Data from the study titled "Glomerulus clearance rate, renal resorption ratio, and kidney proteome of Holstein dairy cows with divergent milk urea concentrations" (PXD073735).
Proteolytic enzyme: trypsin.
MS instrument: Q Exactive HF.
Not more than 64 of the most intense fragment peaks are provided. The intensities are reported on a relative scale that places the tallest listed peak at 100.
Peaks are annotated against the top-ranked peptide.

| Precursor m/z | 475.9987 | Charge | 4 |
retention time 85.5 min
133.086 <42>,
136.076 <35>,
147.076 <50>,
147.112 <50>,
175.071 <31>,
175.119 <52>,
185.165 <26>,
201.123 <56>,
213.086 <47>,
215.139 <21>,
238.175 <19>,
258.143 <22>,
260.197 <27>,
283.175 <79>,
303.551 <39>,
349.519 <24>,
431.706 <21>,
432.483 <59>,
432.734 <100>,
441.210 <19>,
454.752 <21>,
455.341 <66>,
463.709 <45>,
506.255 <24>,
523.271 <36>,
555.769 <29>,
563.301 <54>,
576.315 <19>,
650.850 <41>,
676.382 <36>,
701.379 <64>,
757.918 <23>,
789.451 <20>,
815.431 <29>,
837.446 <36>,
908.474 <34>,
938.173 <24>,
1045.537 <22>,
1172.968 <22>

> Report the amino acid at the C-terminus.
R = arginine.

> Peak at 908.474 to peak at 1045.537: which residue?
Gap 137.063: histidine (H), residue mass 137.059.

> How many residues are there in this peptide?
A total of 17 residues.

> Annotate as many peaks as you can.
175.119 → y1 +R
837.446 → y6
908.474 → y7 +A
454.752 → y7++
1045.537 → y8 +H
523.271 → y8++
650.850 → y11++ +GVV
701.379 → y12++ +T
757.918 → y13++ +L
815.431 → y14++ +D
576.315 → y15+++ +P
432.483 → y15++++
175.071 → b2 +SS
147.076 → a2
258.143 → internal TGV
136.076 → imm Y
432.734 → y15++++ isotope

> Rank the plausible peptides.
SSPDLTGVVHAYEELKR 99%